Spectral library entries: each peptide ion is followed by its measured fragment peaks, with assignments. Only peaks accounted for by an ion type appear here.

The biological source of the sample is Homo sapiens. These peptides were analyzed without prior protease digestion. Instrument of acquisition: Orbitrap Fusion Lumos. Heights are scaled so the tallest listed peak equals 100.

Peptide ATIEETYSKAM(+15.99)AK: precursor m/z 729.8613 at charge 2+
102.0547	1	immonium E
129.1017	2	y1-H2O
173.0915	3	b2
218.1489	3	y2
268.1650	5	b3-H2O
436.2224	3	y4
526.2475	2	b5-H2O
651.3482	6	y6
694.3379	3	y12++
750.4095	3	y7-CH4SO
814.4128	4	y7
851.4594	4	y8-CH4SO
915.4561	8	y8
980.5026	4	y9-CH4SO
1044.4994	14	y9
1109.5422	5	y10-CH4SO
1173.5450	25	y10
1286.6251	14	y11
1458.7113	100	precursor
Assignment confidence: 0.99

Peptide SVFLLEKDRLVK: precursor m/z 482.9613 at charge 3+
120.0807	6	immonium F
129.1021	13	y1-H2O
147.1124	3	y1
159.1126	33	a2
187.1073	8	b2
233.1643	6	FL-CO internal
261.1588	5	FL internal
334.1749	1	b3
374.2437	1	FLL internal
444.2688	2	y7++
492.2972	1	y8-NH3++
515.3645	3	y4
548.3433	1	y9-H2O++
621.8811	2	y10-H2O++
622.3786	4	y10-NH3++
630.3894	4	y5
758.4874	3	y6
887.5286	9	y7
1000.6110	30	y8
1113.6962	18	y9
1260.7642	100	y10
Assignment confidence: 0.99

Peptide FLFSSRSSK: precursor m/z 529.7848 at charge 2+
120.0806	15	immonium F
129.1020	10	y1-H2O
147.1125	1	y1
233.1642	32	a2
261.1590	12	b2
447.2456	1	y8-H2O++
564.3090	4	y5
633.3322	1	y6-H2O
651.3406	19	y6
780.3992	2	y7-H2O
781.3855	2	y7-NH3
798.4090	100	y7
825.4236	1	b7
911.4933	21	y8
1058.5603	95	precursor
Assignment confidence: 0.99